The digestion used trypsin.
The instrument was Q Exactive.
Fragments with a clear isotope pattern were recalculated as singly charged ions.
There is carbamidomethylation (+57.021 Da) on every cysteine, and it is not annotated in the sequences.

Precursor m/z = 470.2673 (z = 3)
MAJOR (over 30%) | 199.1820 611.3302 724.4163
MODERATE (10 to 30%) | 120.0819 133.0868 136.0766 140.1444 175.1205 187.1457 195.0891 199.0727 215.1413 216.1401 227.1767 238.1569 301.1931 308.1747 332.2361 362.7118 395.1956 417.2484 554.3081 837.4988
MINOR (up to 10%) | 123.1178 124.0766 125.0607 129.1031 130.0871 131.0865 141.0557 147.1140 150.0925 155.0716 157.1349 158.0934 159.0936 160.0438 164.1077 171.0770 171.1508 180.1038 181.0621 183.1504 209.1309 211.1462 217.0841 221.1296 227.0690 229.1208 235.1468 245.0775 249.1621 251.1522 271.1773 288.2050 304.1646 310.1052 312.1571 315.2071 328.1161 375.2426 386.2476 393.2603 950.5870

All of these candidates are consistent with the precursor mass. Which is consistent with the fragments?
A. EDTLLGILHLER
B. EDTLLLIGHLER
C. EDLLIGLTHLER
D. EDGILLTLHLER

Answer: B, EDTLLLIGHLER.

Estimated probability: 90%
Assignments:
- 158.09: y1-17
- 175.12: y1
- 209.13: y3^2
- 217.08: a2
- 227.07: b2-18
- 245.08: b2
- 304.16: y2
- 308.17: internal IGH
- 328.12: b3-18
- 362.71: y6^2
- 417.25: y3
- 554.31: y4
- 611.33: y5
- 724.42: y6
- 837.50: y7
- 950.59: y8